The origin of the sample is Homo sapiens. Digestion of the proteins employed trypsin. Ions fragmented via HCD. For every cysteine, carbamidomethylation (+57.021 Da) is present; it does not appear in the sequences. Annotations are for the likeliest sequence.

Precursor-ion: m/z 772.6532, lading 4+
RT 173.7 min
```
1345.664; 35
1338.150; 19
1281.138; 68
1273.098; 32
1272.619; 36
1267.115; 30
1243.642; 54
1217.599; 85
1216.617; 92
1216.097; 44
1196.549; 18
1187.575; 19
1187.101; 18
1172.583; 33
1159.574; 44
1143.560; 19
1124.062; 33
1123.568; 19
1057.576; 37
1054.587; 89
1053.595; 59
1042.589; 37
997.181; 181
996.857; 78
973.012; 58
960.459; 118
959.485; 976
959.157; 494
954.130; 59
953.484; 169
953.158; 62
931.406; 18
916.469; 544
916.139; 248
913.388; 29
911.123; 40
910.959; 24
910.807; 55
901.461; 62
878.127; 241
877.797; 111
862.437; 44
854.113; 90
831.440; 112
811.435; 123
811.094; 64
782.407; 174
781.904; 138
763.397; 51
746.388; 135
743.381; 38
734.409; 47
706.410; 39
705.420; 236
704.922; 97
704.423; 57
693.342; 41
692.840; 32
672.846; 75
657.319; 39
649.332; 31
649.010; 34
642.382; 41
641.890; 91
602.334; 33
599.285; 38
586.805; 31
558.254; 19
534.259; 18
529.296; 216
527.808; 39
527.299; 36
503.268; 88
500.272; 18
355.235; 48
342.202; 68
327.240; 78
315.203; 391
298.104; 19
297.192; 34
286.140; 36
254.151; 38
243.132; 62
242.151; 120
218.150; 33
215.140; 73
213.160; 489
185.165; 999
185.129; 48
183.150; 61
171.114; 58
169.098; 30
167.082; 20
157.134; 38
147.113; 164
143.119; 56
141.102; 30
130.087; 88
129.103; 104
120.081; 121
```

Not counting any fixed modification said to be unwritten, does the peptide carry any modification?
Yes, list deamidation on N4.

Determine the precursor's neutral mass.
By the relation M = (m/z − 1.00728) × 4, M is 3086.584 Da.

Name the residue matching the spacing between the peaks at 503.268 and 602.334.
Gap: 99.066 | Match: valine (V) | Residue mass: 99.068

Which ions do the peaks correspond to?
y1 = 147.11 | y2 = 218.15 | y3 = 315.20 | y5 = 503.27 | y6 = 602.33 | y10 = 1057.58 | y10++ = 529.30 | y11++ = 586.81 | y12 = 1243.64 | y13++ = 672.85 | y14++ = 746.39 | y15++ = 781.90 | y16++ = 831.44 | y19++ = 973.01 | y19+++ = 649.01 | y24+++ = 811.09 | y25+++ = 854.11 | y26+++ = 877.80 | y27+++ = 916.14 | y28+++ = 959.16 | y29+++ = 996.86 | b2 = 213.16 | b3 = 342.20 | b6 = 657.32 | b11 = 1143.56 | b15++ = 763.40 | b23++ = 1187.10 | b25+++ = 862.44 | y1-H2O = 129.10 | y1-NH3 = 130.09 | y3-H2O = 297.19 | a2 = 185.17 | int PA-CO = 141.10 | int VA-CO = 143.12 | int PA = 169.10 | int VA = 171.11 | int LE-CO = 215.14 | int LE = 243.13 | int TPS = 286.14 | imm F = 120.08 | y15++ iso1 = 782.41 | y24+++ iso1 = 811.44 | y26+++ iso1 = 878.13 | y27+++ iso1 = 916.47 | y28+++ iso1 = 959.49

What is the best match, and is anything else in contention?
VLEN(deam)AEGARTTPSVVAFTADGERLVGMPAK
Estimated confidence: confident, 99%
Runners-up: none in contention

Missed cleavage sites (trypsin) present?
The enzyme failed to cut after R9 and R23, giving a count of 2.

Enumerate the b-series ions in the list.
b2, b3, b6, b11, b15, b23 and b25.